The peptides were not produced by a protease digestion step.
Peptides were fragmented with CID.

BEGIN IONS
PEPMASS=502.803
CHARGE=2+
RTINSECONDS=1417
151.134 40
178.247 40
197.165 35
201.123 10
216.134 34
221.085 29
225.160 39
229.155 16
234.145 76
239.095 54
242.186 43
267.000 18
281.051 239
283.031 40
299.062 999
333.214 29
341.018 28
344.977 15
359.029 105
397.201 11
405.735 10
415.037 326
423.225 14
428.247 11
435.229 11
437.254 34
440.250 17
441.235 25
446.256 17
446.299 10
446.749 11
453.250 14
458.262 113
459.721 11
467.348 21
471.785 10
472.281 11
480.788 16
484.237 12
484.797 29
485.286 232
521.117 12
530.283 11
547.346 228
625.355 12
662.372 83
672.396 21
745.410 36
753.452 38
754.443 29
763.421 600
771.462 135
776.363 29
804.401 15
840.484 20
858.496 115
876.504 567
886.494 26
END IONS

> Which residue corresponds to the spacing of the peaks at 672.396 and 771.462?
Measured gap 99.066 versus residue mass 99.068: a match to valine (V).

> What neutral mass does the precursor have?
1003.591 Da, found by subtracting 1.00728 from the m/z and multiplying the difference by 2.

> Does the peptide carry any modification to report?
No reportable modification.

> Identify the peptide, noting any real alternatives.
- KLTDTLVSK (99%)

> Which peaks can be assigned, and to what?
- 216.134: y2-H2O
- 225.160: b2-NH3
- 234.145: y2
- 242.186: b2
- 333.214: y3
- 440.250: b4-H2O
- 441.235: b4-NH3
- 446.299: y4
- 458.262: b4
- 547.346: y5
- 662.372: y6
- 672.396: b6
- 745.410: y7-H2O
- 753.452: b7-H2O
- 763.421: y7
- 771.462: b7
- 840.484: b8-H2O
- 858.496: b8
- 876.504: y8

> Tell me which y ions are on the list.
y2, y3, y4, y5, y6, y7 and y8.